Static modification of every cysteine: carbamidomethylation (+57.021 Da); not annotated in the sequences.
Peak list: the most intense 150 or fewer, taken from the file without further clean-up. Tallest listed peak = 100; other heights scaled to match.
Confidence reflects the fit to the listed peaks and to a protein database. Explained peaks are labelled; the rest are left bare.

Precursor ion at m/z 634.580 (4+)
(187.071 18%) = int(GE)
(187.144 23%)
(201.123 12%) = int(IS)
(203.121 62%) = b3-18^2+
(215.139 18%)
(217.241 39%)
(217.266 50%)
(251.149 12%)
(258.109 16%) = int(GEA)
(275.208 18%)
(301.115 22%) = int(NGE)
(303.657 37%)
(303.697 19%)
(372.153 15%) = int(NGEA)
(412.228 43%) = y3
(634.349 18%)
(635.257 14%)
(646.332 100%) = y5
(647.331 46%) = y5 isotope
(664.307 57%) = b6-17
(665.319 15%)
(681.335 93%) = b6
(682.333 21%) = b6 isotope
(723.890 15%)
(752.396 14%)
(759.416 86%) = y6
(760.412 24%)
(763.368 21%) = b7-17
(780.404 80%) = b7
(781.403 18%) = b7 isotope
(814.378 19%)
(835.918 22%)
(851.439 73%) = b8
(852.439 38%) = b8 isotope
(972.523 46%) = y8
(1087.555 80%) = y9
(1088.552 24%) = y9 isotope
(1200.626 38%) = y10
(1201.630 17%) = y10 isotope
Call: KFFSGNVAINGEALDNVISFHQK
P(correct): 90%
Mods: none; Share of listed intensity explained: 74%; Bonds covered: 9 of 22; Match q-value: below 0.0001; Organism: Streptococcus mutans; Residues the ladder does not order: K1-N6, I9-A13, N16-V17, S19-F20, H21-K23

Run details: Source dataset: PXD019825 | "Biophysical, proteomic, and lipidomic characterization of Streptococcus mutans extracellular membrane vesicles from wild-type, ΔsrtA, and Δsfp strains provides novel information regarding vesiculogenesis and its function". This sample is of Streptococcus mutans serotype C origin. Sample conditions: material: cytoplasmic membrane; medium: Terleckyj defined medium; genotype: wild type. Proteins were cut into peptides with trypsin. MS used: Q Exactive HF.